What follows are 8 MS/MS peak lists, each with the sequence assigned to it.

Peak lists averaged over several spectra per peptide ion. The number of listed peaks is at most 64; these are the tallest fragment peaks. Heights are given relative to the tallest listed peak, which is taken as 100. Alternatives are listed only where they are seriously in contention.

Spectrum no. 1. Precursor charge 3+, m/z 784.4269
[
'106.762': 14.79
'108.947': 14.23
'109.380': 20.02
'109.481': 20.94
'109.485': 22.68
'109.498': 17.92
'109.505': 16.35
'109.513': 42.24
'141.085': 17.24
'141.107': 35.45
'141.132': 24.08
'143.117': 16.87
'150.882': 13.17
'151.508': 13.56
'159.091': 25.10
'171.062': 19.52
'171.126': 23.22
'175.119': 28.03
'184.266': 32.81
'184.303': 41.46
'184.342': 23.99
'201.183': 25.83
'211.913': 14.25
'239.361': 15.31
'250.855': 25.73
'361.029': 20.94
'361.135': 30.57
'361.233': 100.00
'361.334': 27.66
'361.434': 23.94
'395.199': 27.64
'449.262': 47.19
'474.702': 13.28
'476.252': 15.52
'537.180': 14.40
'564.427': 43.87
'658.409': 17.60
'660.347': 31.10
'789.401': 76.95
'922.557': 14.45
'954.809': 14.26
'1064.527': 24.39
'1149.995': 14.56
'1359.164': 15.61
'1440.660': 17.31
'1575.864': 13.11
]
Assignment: [iTRAQ8plex]-GSPNEFAGIGSTSALLWLAR (prob. 0.90)
Theoretical neutral mass: 2350.2588 Da | Bond coverage: 6 of 19
Fragment assignments:
[
'106.762': 14.79 = none
'108.947': 14.23 = none
'109.380': 20.02 = none
'109.481': 20.94 = none
'109.485': 22.68 = none
'109.498': 17.92 = none
'109.505': 16.35 = none
'109.513': 42.24 = none
'141.085': 17.24 = none
'141.107': 35.45 = none
'141.132': 24.08 = none
'143.117': 16.87 = none
'150.882': 13.17 = none
'151.508': 13.56 = none
'159.091': 25.10 = immonium W
'171.062': 19.52 = none
'171.126': 23.22 = none
'175.119': 28.03 = y1
'184.266': 32.81 = none
'184.303': 41.46 = none
'184.342': 23.99 = none
'201.183': 25.83 = none
'211.913': 14.25 = none
'239.361': 15.31 = none
'250.855': 25.73 = none
'361.029': 20.94 = none
'361.135': 30.57 = none
'361.233': 100.00 = none
'361.334': 27.66 = none
'361.434': 23.94 = none
'395.199': 27.64 = none
'449.262': 47.19 = b2
'474.702': 13.28 = none
'476.252': 15.52 = none
'537.180': 14.40 = none
'564.427': 43.87 = none
'658.409': 17.60 = y5
'660.347': 31.10 = b4
'789.401': 76.95 = b5
'922.557': 14.45 = none
'954.809': 14.26 = none
'1064.527': 24.39 = b8
'1149.995': 14.56 = none
'1359.164': 15.61 = none
'1440.660': 17.31 = none
'1575.864': 13.11 = none
]

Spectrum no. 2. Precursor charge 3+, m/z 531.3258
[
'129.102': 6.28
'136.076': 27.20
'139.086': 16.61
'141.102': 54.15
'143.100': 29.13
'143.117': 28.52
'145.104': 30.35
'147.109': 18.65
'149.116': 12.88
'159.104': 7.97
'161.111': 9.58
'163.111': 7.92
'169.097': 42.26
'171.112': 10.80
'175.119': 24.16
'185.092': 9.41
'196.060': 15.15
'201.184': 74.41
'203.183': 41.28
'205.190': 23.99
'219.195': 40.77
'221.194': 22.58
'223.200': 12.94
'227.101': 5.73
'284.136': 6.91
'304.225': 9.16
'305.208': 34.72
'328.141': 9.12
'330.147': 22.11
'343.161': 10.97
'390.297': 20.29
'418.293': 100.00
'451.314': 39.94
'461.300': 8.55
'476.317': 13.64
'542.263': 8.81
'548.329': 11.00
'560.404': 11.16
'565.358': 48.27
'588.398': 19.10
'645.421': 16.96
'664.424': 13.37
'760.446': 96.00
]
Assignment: [iTRAQ8plex]-IGLGDPAVNK[iTRAQ8plex] (prob. 0.99)
Theoretical neutral mass: 1590.9555 Da | Bond coverage: 7 of 9
Fragment assignments:
[
'129.102': 6.28 = none
'136.076': 27.20 = none
'139.086': 16.61 = none
'141.102': 54.15 = none
'143.100': 29.13 = none
'143.117': 28.52 = none
'145.104': 30.35 = none
'147.109': 18.65 = none
'149.116': 12.88 = none
'159.104': 7.97 = none
'161.111': 9.58 = none
'163.111': 7.92 = none
'169.097': 42.26 = none
'171.112': 10.80 = none
'175.119': 24.16 = none
'185.092': 9.41 = none
'196.060': 15.15 = none
'201.184': 74.41 = none
'203.183': 41.28 = none
'205.190': 23.99 = none
'219.195': 40.77 = none
'221.194': 22.58 = none
'223.200': 12.94 = none
'227.101': 5.73 = none
'284.136': 6.91 = none
'304.225': 9.16 = none
'305.208': 34.72 = whole tag
'328.141': 9.12 = none
'330.147': 22.11 = none
'343.161': 10.97 = internal-GLGD
'390.297': 20.29 = a1
'418.293': 100.00 = b1
'451.314': 39.94 = y1
'461.300': 8.55 = none
'476.317': 13.64 = none
'542.263': 8.81 = none
'548.329': 11.00 = y2-NH3
'560.404': 11.16 = a3
'565.358': 48.27 = y2
'588.398': 19.10 = b3
'645.421': 16.96 = b4
'664.424': 13.37 = y3
'760.446': 96.00 = b5
]

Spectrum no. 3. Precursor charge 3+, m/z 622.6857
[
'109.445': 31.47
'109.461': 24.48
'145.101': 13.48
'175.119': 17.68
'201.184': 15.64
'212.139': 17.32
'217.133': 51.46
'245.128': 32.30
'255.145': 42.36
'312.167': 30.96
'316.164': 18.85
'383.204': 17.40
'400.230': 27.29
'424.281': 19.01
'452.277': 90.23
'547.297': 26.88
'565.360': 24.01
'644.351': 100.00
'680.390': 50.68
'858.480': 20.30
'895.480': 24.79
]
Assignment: [iTRAQ8plex]-FLDTNLTIPFAGPR (prob. 0.99)
Theoretical neutral mass: 1865.0354 Da | Bond coverage: 9 of 13
Fragment assignments:
[
'109.445': 31.47 = none
'109.461': 24.48 = none
'145.101': 13.48 = none
'175.119': 17.68 = y1
'201.184': 15.64 = none
'212.139': 17.32 = none
'217.133': 51.46 = internal-PF-CO
'245.128': 32.30 = internal-PF
'255.145': 42.36 = y2-NH3
'312.167': 30.96 = y3-NH3
'316.164': 18.85 = internal-PFA
'383.204': 17.40 = y4-NH3
'400.230': 27.29 = y4
'424.281': 19.01 = a1
'452.277': 90.23 = b1
'547.297': 26.88 = y5
'565.360': 24.01 = b2
'644.351': 100.00 = y6
'680.390': 50.68 = b3
'858.480': 20.30 = y8
'895.480': 24.79 = b5
]

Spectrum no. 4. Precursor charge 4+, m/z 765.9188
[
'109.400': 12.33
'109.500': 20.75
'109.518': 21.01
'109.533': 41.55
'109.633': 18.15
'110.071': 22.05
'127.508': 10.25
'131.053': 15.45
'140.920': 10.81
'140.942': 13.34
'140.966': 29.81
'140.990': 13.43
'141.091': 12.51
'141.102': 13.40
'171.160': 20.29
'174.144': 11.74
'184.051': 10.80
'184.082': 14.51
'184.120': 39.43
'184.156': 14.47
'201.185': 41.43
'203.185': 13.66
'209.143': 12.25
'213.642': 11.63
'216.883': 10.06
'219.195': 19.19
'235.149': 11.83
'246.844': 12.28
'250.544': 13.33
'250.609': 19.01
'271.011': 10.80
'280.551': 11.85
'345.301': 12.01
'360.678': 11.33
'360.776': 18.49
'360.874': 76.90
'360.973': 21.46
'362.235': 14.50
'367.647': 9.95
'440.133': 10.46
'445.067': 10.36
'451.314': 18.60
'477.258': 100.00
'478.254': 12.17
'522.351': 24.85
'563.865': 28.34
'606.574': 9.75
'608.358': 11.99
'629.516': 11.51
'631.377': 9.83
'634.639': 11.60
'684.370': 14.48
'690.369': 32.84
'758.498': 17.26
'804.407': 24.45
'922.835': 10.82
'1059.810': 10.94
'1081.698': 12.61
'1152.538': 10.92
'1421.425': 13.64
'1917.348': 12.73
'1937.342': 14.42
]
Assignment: [iTRAQ8plex]-GDVNNISVGSGTNIQDNTLVHVAK[iTRAQ8plex] (prob. 0.90)
Theoretical neutral mass: 3059.6461 Da | Bond coverage: 6 of 23
Fragment assignments:
[
'109.400': 12.33 = none
'109.500': 20.75 = none
'109.518': 21.01 = none
'109.533': 41.55 = none
'109.633': 18.15 = none
'110.071': 22.05 = immonium H
'127.508': 10.25 = none
'131.053': 15.45 = none
'140.920': 10.81 = none
'140.942': 13.34 = none
'140.966': 29.81 = none
'140.990': 13.43 = none
'141.091': 12.51 = none
'141.102': 13.40 = none
'171.160': 20.29 = none
'174.144': 11.74 = none
'184.051': 10.80 = none
'184.082': 14.51 = none
'184.120': 39.43 = none
'184.156': 14.47 = none
'201.185': 41.43 = none
'203.185': 13.66 = none
'209.143': 12.25 = none
'213.642': 11.63 = none
'216.883': 10.06 = none
'219.195': 19.19 = none
'235.149': 11.83 = none
'246.844': 12.28 = none
'250.544': 13.33 = none
'250.609': 19.01 = none
'271.011': 10.80 = none
'280.551': 11.85 = none
'345.301': 12.01 = none
'360.678': 11.33 = none
'360.776': 18.49 = none
'360.874': 76.90 = none
'360.973': 21.46 = none
'362.235': 14.50 = b1
'367.647': 9.95 = none
'440.133': 10.46 = none
'445.067': 10.36 = none
'451.314': 18.60 = y1
'477.258': 100.00 = b2
'478.254': 12.17 = b2 13C
'522.351': 24.85 = y2
'563.865': 28.34 = none
'606.574': 9.75 = none
'608.358': 11.99 = none
'629.516': 11.51 = none
'631.377': 9.83 = none
'634.639': 11.60 = none
'684.370': 14.48 = none
'690.369': 32.84 = b4
'758.498': 17.26 = none
'804.407': 24.45 = b5
'922.835': 10.82 = none
'1059.810': 10.94 = none
'1081.698': 12.61 = none
'1152.538': 10.92 = none
'1421.425': 13.64 = none
'1917.348': 12.73 = none
'1937.342': 14.42 = none
]

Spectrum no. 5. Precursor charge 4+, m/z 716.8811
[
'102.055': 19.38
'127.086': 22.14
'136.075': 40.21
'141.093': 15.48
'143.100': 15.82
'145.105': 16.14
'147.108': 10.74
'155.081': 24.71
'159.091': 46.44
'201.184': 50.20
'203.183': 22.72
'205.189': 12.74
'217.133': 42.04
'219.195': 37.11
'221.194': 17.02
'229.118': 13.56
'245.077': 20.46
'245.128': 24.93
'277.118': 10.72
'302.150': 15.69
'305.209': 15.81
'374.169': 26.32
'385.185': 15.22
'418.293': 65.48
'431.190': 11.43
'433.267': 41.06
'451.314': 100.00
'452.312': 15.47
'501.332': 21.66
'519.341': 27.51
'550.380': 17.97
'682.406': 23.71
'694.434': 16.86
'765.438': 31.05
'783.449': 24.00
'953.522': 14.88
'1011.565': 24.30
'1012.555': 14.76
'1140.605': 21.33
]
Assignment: [iTRAQ8plex]-LTYTLDEIEGPFEVGSDGSVK[iTRAQ8plex] (prob. 0.99)
Theoretical neutral mass: 2863.4952 Da | Bond coverage: 10 of 20
Fragment assignments:
[
'102.055': 19.38 = immonium E
'127.086': 22.14 = internal-GP-CO
'136.075': 40.21 = immonium Y
'141.093': 15.48 = none
'143.100': 15.82 = none
'145.105': 16.14 = none
'147.108': 10.74 = none
'155.081': 24.71 = internal-GP
'159.091': 46.44 = none
'201.184': 50.20 = none
'203.183': 22.72 = none
'205.189': 12.74 = none
'217.133': 42.04 = internal-PF-CO
'219.195': 37.11 = none
'221.194': 17.02 = none
'229.118': 13.56 = internal-LD
'245.077': 20.46 = internal-DE
'245.128': 24.93 = internal-PF
'277.118': 10.72 = internal-FE
'302.150': 15.69 = internal-GPF
'305.209': 15.81 = whole tag
'374.169': 26.32 = internal-PFE
'385.185': 15.22 = none
'418.293': 65.48 = b1
'431.190': 11.43 = internal-EGPF
'433.267': 41.06 = none
'451.314': 100.00 = y1
'452.312': 15.47 = y1 13C
'501.332': 21.66 = b2-H2O
'519.341': 27.51 = b2
'550.380': 17.97 = y2
'682.406': 23.71 = b3
'694.434': 16.86 = y4
'765.438': 31.05 = b4-H2O
'783.449': 24.00 = b4
'953.522': 14.88 = y7
'1011.565': 24.30 = b6
'1012.555': 14.76 = b6 13C
'1140.605': 21.33 = b7
]

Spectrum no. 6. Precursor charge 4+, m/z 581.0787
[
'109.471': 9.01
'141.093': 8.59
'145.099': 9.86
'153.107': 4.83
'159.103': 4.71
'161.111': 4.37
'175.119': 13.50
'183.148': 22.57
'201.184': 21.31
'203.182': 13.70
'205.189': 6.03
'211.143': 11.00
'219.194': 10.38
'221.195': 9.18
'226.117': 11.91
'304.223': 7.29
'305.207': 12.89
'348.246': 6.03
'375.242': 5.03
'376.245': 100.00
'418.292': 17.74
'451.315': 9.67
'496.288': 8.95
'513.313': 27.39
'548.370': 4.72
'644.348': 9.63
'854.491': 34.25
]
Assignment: [iTRAQ8plex]-APISC[Carbamidomethyl]SDK[iTRAQ8plex]PLMPQIR (prob. 0.90)
Theoretical neutral mass: 2320.2857 Da | Bond coverage: 5 of 14
Fragment assignments:
[
'109.471': 9.01 = none
'141.093': 8.59 = none
'145.099': 9.86 = none
'153.107': 4.83 = none
'159.103': 4.71 = none
'161.111': 4.37 = none
'175.119': 13.50 = y1
'183.148': 22.57 = internal-PI-CO
'201.184': 21.31 = none
'203.182': 13.70 = none
'205.189': 6.03 = none
'211.143': 11.00 = internal-PI
'219.194': 10.38 = none
'221.195': 9.18 = none
'226.117': 11.91 = internal-PQ
'304.223': 7.29 = none
'305.207': 12.89 = whole tag
'348.246': 6.03 = none
'375.242': 5.03 = none
'376.245': 100.00 = b1
'418.292': 17.74 = none
'451.315': 9.67 = none
'496.288': 8.95 = y4-NH3
'513.313': 27.39 = y4
'548.370': 4.72 = none
'644.348': 9.63 = y5
'854.491': 34.25 = y7
]

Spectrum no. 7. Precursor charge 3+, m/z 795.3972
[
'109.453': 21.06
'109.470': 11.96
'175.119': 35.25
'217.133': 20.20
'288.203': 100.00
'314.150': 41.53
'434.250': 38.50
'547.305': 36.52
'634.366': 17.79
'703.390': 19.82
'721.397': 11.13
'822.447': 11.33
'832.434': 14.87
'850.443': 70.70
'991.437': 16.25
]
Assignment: [iTRAQ8plex]-ELSSEPFSLVAEEDSGDLR (prob. 0.90)
Theoretical neutral mass: 2383.1698 Da | Bond coverage: 7 of 18
Fragment assignments:
[
'109.453': 21.06 = none
'109.470': 11.96 = none
'175.119': 35.25 = y1
'217.133': 20.20 = none
'288.203': 100.00 = y2
'314.150': 41.53 = none
'434.250': 38.50 = b1
'547.305': 36.52 = none
'634.366': 17.79 = b3
'703.390': 19.82 = b4-H2O
'721.397': 11.13 = b4
'822.447': 11.33 = a5
'832.434': 14.87 = b5-H2O
'850.443': 70.70 = b5
'991.437': 16.25 = y9
]

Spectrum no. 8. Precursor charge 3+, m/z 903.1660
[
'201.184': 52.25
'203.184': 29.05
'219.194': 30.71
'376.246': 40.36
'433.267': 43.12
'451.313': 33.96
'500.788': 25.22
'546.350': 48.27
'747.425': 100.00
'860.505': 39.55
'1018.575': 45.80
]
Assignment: [iTRAQ8plex]-AGISNLTGVQGAVNIQGEDQK[iTRAQ8plex] (prob. 0.90)
Theoretical neutral mass: 2706.4762 Da | Bond coverage: 7 of 20
Fragment assignments:
[
'201.184': 52.25 = none
'203.184': 29.05 = none
'219.194': 30.71 = none
'376.246': 40.36 = b1
'433.267': 43.12 = b2
'451.313': 33.96 = y1
'500.788': 25.22 = none
'546.350': 48.27 = b3
'747.425': 100.00 = b5
'860.505': 39.55 = b6
'1018.575': 45.80 = b8
]

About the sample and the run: Species: Arabidopsis thaliana. Dissociation method: HCD.